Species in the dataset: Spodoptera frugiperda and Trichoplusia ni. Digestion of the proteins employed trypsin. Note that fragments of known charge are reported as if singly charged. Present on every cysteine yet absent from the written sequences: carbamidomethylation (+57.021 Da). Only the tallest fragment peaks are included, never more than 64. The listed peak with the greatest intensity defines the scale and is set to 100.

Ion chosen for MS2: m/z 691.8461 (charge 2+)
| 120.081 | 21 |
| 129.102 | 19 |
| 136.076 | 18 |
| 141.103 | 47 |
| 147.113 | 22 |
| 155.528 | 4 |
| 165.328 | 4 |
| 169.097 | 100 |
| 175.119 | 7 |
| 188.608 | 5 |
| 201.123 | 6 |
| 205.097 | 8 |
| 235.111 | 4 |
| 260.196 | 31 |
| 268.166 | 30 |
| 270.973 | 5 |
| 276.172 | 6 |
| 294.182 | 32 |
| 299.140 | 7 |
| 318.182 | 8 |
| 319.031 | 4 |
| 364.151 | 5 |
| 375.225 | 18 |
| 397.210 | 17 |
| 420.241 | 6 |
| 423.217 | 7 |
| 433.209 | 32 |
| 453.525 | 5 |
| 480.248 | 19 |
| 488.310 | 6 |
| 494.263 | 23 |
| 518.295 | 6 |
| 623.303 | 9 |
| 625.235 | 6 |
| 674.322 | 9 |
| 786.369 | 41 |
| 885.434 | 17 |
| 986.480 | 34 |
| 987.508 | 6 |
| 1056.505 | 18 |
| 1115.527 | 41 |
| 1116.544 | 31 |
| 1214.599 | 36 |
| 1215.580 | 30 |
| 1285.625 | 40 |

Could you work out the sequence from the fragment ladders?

A neutral mass of 1381.678 Da follows from the precursor at m/z 691.8461 with charge 2+.

y series | from C-terminus | start H2O + H+ (19.018):
y1 147.113: +128.095 = K
y2 294.182: +147.069 = F
y4 494.263: +200.081 = a gap that fits A + E (order open)
y5 623.303: +129.040 = E
y6 786.369: +163.066 = Y
y7 885.434: +99.065 = V
y8 986.480: +101.046 = T
y9 1115.527: +129.047 = E
y10 1214.599: +99.072 = V
y11 1285.625: +71.026 = A
The last y ion falls 97.06 short of MH+, which corresponds to P

b series, reading in from the N-terminus, initial value a proton (1.007):
b2 169.097: +168.090 = a gap that fits A + P (order open)
b3 268.166: +99.069 = V
b4 397.210: +129.044 = E

From these steps alone: PAVETVYE(200.081 Da)FK.

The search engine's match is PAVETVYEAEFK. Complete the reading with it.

- AE: calculated 200.080, observed 200.081
Its calculated mass is 1381.677 Da, and the precursor gives 1381.678.

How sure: 0.99
Fragment annotation: b_2 (169.097) | a_2 (141.103) | y_6 (786.369) | y_9 (1115.527) | y_11 (1285.625) | y_10 (1214.599) | y_8 (986.480) | y_2 (294.182) | b_3 (268.166) | y_4 (494.263) | y_1 (147.113) | imm. F (120.081) | b_5-H2O (480.248) | y_1-H2O (129.102) | imm. Y (136.076) | b_4 (397.210) | y_7 (885.434) | y_5 (623.303) | y_2-H2O (276.172) | int TV (201.123) | int YEA (364.151)